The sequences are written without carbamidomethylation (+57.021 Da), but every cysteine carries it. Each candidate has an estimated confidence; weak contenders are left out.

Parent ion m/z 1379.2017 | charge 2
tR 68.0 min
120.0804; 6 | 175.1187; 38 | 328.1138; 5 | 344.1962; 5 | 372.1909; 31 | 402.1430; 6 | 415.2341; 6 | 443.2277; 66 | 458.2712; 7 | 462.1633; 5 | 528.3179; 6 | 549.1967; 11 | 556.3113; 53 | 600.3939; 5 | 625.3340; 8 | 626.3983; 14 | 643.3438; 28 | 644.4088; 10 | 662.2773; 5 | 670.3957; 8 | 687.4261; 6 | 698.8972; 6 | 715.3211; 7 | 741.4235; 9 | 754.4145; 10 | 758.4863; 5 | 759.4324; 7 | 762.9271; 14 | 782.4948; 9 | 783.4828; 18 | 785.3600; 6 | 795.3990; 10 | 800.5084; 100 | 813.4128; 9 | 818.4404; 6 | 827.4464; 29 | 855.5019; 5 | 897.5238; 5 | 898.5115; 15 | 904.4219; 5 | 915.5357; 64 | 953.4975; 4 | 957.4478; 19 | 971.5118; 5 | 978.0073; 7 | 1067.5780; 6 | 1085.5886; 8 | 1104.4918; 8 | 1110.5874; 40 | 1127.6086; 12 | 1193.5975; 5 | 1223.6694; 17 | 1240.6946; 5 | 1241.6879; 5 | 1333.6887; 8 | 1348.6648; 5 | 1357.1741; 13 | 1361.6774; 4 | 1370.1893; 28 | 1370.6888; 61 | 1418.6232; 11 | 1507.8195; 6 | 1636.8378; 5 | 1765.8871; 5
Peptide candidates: {"(pyro)-QLFALSCTAEEQGVLPDDLSGVIRR": "99%"}
Modifications: cyclisation to pyroglutamate on the N-terminus; Theoretical neutral mass: 2756.3803 Da; From protein: Guanine nucleotide-binding protein G(i) subunit alpha-2 (GNAI2, P04899); Protein positions: 106-130; Taxon: Homo sapiens; Stretches of unproven order: Q1-F3, A9-E10, P16-D17, G21-R24
Interpreted peaks:
120.0804; 6 "immonium F" | 175.1187; 38 "y1" | 328.1138; 5 "internal-PDD" | 344.1962; 5 "a3" | 372.1909; 31 "b3" | 402.1430; 6 "n/a" | 415.2341; 6 "a4" | 443.2277; 66 "b4" | 458.2712; 7 "n/a" | 462.1633; 5 "internal-CTAE" | 528.3179; 6 "a5" | 549.1967; 11 "n/a" | 556.3113; 53 "b5" | 600.3939; 5 "y5" | 625.3340; 8 "b6-H2O" | 626.3983; 14 "n/a" | 643.3438; 28 "b6" | 644.4088; 10 "n/a" | 662.2773; 5 "n/a" | 670.3957; 8 "n/a" | 687.4261; 6 "y6" | 698.8972; 6 "y13(2+)" | 715.3211; 7 "n/a" | 741.4235; 9 "n/a" | 754.4145; 10 "y14-NH3(2+)" | 758.4863; 5 "n/a" | 759.4324; 7 "n/a" | 762.9271; 14 "y14(2+)" | 782.4948; 9 "y7-H2O" | 783.4828; 18 "y7-NH3" | 785.3600; 6 "b7-H2O" | 795.3990; 10 "n/a" | 800.5084; 100 "y7" | 813.4128; 9 "n/a" | 818.4404; 6 "y15-H2O(2+)" | 827.4464; 29 "y15(2+)" | 855.5019; 5 "n/a" | 897.5238; 5 "y8-H2O" | 898.5115; 15 "y8-NH3" | 904.4219; 5 "b8" | 915.5357; 64 "y8" | 953.4975; 4 "n/a" | 957.4478; 19 "b9-H2O" | 971.5118; 5 "n/a" | 978.0073; 7 "y18(2+)" | 1067.5780; 6 "n/a" | 1085.5886; 8 "n/a" | 1104.4918; 8 "b10" | 1110.5874; 40 "y10-NH3" | 1127.6086; 12 "y10" | 1193.5975; 5 "y22(2+)" | 1223.6694; 17 "y11-NH3" | 1240.6946; 5 "y11" | 1241.6879; 5 "y11+i" | 1333.6887; 8 "n/a" | 1348.6648; 5 "n/a" | 1357.1741; 13 "n/a" | 1361.6774; 4 "n/a" | 1370.1893; 28 "precursor-H2O(2+)" | 1370.6888; 61 "precursor-NH3(2+)" | 1418.6232; 11 "b13" | 1507.8195; 6 "y14-NH3" | 1636.8378; 5 "n/a" | 1765.8871; 5 "n/a"

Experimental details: The origin of the sample is Homo sapiens. The digesting enzyme was trypsin. The fragmentation method was HCD.